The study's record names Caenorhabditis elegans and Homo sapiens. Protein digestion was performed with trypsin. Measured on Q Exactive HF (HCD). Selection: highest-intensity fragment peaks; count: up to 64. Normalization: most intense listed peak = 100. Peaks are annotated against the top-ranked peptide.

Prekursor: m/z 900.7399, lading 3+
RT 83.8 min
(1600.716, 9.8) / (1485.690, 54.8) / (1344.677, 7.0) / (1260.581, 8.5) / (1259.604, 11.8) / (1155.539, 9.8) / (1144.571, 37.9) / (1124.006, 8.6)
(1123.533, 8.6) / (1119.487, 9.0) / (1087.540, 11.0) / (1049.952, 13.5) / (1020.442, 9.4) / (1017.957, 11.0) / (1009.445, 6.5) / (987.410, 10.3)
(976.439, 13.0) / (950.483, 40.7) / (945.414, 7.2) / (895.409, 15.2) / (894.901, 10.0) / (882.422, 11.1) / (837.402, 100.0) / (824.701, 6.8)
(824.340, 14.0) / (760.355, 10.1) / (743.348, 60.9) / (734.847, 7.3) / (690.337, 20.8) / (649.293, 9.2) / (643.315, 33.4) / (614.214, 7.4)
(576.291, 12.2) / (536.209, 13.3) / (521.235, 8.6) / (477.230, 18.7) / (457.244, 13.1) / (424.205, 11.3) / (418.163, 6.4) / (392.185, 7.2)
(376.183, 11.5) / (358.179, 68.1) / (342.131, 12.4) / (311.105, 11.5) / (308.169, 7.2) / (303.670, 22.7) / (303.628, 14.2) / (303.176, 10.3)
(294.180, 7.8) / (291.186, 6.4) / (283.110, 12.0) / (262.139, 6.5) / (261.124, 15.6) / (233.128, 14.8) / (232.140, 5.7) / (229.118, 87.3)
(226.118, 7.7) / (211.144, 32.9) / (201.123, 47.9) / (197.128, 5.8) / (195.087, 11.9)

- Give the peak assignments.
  {"y(2)": 303.176, "y(4)": 576.291, "y(5)": 690.337, "y(6)": 837.402, "y(7)": 950.483, "y(8)": 1087.540, "y(9)": 1144.571, "y(10)": 1259.604, "y(12)": 1485.690, "y(12) 2+": 743.348, "y(13)": 1600.716, "y(15) 2+": 894.901, "y(16) 2+": 976.439, "y(17) 2+": 1049.952, "y(20) 3+": 824.701, "b(2)": 229.118, "b(3)": 392.185, "y(12)-NH3 2+": 734.847, "y(17)-CH4SO 2+": 1017.957, "a(2)": 201.123, "internal GH": 195.087, "internal PI": 211.144, "internal YP-CO": 233.128, "internal YP": 261.124, "internal M(ox)Y-CO": 283.110, "internal GHI": 308.169, "internal M(ox)Y": 311.105, "internal DPE": 342.131, "internal PIM(ox)": 358.179, "internal PEN(deam)GH": 536.209, "internal PEN(deam)GHI": 649.293, "y(15) 2+ 13C": 895.409}

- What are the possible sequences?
  VEYPIM(ox)YSTDPEN(deam)GHIFNC(cam)IQR
Match probability: 0.98